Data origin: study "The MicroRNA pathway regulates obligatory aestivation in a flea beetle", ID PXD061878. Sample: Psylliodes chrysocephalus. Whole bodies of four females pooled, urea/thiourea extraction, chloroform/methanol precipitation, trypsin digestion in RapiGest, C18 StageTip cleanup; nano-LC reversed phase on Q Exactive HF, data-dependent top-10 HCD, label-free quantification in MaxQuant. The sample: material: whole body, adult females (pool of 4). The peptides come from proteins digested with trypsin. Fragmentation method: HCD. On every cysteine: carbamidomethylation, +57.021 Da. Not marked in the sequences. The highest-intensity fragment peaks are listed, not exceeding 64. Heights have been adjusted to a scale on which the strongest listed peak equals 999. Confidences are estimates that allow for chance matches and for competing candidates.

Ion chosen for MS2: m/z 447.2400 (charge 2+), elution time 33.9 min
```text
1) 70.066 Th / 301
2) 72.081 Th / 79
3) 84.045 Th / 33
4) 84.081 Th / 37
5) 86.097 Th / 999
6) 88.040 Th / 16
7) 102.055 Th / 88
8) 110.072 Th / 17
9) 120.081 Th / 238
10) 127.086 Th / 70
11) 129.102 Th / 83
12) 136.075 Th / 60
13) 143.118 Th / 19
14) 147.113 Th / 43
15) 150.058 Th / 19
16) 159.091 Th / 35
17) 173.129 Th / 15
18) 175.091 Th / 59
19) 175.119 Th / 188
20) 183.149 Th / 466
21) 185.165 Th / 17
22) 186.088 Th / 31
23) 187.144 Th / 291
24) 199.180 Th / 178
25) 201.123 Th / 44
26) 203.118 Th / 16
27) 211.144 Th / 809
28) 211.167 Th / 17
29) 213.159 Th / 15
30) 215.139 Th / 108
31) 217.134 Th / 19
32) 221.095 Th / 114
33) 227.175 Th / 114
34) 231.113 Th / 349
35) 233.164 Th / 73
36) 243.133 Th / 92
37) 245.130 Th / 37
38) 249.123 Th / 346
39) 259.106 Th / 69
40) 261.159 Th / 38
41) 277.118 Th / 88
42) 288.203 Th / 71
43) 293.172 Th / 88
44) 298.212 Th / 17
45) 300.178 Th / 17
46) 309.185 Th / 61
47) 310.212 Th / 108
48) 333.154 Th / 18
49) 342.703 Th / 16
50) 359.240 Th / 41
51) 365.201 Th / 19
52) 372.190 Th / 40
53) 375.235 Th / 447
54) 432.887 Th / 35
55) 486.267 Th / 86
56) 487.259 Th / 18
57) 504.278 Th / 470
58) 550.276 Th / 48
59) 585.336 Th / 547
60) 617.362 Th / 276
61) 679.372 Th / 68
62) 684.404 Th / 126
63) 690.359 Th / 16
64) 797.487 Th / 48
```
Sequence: EFLESIR
Conf.: secure
Mods: none; Molecular formula: C40H64N10O13; Calculated mass: 892.4654 Da; Backbone bonds with an ion: 5 of 6; Organism: Psylliodes chrysocephalus; Measured neutral mass: 892.465 Da
Ion assignments: Imm-L/I = 86.097, y4 = 504.278, y3 = 375.235, a2 = 249.123, y5 = 617.362, Imm-F = 120.081, y1 = 175.119, int LE-CO = 215.139, int LE = 243.133, a1 = 102.055, b2 = 277.118, y4-H2O = 486.267, int FL-CO = 233.164, y2 = 288.203, b2-H2O = 259.106, y5^2 = 309.185, int SI = 201.123, b3-H2O = 372.190, int FL = 261.159, Imm-E-H2O = 84.045, y5-H2O^2 = 300.178, int SI-CO = 173.129